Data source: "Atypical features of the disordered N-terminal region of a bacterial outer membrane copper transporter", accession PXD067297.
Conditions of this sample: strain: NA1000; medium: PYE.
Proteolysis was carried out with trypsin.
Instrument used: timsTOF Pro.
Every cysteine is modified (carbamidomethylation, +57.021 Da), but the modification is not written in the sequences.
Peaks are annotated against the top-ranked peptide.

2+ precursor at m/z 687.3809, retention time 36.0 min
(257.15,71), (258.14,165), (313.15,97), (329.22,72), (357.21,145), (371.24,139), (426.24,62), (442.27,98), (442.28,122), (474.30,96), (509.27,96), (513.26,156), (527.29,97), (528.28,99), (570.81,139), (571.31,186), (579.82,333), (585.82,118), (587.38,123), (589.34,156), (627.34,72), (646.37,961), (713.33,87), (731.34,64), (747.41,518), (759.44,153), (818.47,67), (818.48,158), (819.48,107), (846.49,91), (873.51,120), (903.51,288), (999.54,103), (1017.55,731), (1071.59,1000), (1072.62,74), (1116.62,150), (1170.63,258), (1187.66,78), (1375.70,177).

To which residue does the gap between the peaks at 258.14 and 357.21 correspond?
Taking the difference yields 99.07, in agreement with valine (V), residue mass 99.07.

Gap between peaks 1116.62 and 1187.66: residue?
The spacing of 71.04 matches alanine (A), whose residue mass is 71.04.

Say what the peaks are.
474.30 = y_4; 587.38 = y_5 +L; 747.41 = y_6 +C; 846.49 = y_7 +V; 903.51 = y_8 +G; 1017.55 = y_9 +N; 509.27 = y_9++; 1116.62 = y_10 +V; 1187.66 = y_11 +A; 258.14 = b_3 +SVA; 357.21 = b_4 +V; 528.28 = b_6 +NG; 627.34 = b_7 +V; 999.54 = y_9-H2O; 1170.63 = y_11-NH3; 585.82 = y_11-NH3++; 329.22 = a_4

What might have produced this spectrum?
{"SVAVNGVCLTVVR": "99%"}

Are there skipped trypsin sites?
No site was missed.

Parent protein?
Riboflavin synthase (CCNA_00930, A0A0H3C6P4), residues 39 to 51.

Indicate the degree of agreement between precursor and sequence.
Calc. m/z 687.3821, error -1.8 ppm.

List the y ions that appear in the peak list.
y4, y5, y6, y7, y8, y9, y10 and y11.